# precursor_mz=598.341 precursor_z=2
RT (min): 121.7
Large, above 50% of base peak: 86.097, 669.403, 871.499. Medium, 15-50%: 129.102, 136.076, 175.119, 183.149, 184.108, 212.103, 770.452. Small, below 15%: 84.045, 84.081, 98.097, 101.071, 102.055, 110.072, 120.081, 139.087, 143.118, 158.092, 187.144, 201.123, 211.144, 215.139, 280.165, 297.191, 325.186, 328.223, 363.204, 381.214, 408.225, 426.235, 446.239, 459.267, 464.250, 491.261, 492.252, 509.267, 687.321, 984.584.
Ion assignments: 175.12 (y1), 459.27 (y5), 669.40 (y7), 770.45 (y8), 871.50 (y9), 984.58 (y10), 212.10 (b2), 325.19 (b3), 426.24 (b4), 158.09 (y1-NH3), 408.23 (b4-H2O), 509.27 (b5-H2O), 184.11 (a2), 297.19 (a3), 183.15 (internal PL-CO), 187.14 (internal LT-CO), 211.14 (internal PL), 215.14 (internal LT), 86.10 (imm. L/I)
Rank 1: [Carbamidomethyl]-GPLTTPIGGGIR, 0.70 or another sequence or form, 0.30
Neutral mass: 1194.667 Da

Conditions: Recorded for this sample: organism: Synechococcus; treatment: cyanophage infection. Proteolysis was carried out with trypsin. The measurements used Q Exactive as the mass spectrometer and HCD for fragmentation.